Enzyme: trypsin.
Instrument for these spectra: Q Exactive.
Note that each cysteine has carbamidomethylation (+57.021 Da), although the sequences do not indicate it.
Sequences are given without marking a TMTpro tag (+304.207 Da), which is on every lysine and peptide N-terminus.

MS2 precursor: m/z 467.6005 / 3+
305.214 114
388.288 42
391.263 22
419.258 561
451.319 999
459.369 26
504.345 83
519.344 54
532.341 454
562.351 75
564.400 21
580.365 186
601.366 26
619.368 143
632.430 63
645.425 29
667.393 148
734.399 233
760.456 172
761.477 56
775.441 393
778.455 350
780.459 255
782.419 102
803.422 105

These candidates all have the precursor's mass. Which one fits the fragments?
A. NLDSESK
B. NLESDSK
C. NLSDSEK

Choose C, NLSDSEK.

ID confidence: firm, 99%
Interpreted peaks:
451.319,y1
580.365,y2
667.393,y3
782.419,y4
419.258,b1
532.341,b2
619.368,b3
734.399,b4
562.351,y2-H2O
601.366,b3-H2O
803.422,b5-H2O
391.263,a1
504.345,a2
305.214,tag ion